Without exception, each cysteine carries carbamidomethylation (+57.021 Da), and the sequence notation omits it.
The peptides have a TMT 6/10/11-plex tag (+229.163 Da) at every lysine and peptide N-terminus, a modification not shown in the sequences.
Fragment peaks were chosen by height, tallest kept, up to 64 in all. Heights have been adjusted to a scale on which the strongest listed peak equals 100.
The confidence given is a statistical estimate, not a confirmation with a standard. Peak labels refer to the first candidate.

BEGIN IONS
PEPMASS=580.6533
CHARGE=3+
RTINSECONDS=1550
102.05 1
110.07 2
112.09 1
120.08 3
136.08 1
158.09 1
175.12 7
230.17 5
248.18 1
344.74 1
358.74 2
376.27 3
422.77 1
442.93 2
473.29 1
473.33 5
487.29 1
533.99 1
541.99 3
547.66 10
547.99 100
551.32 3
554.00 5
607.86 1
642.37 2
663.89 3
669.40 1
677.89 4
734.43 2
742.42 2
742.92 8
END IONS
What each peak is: {"175.12": "y1 +R", "358.74": "b2 2+ +KE", "422.77": "b3 2+ +Q", "487.29": "b4 2+ +E", "551.32": "b5 2+ +Q", "607.86": "b6 2+ +L", "158.09": "y1-NH3", "669.40": "y6-H3PO4", "642.37": "b7-H3PO4 2+", "677.89": "b8-H3PO4 2+", "734.43": "b9-H3PO4 2+", "547.99": "precursor-H3PO4 3+", "102.05": "imm. E", "112.09": "imm. R-NH3", "230.17": "tag ion"}
Top candidate: KEQEQLS(+79.97)ALR
How sure: near certain
Lower-ranked matches: none found
Error: -0.2 ppm
Matched intensity: 72%
Bond coverage: 6 of 9
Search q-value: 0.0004
From protein: ATPase inhibitor B, mitochondrial (atp5if1b, Q1LYB6)
Protein positions: 63-72
Species: Danio rerio
Measured neutral mass: 1738.938 Da

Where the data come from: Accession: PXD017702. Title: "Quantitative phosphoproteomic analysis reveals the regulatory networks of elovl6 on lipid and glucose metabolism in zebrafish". The sample was obtained from Danio rerio. Sample details: material: liver; extract: IMAC phosphopeptide enrichment; tmt mix: wild type and elovl6 knockout livers. The protease here was trypsin. The instrument in this experiment was Q Exactive Plus; ions were fragmented by HCD.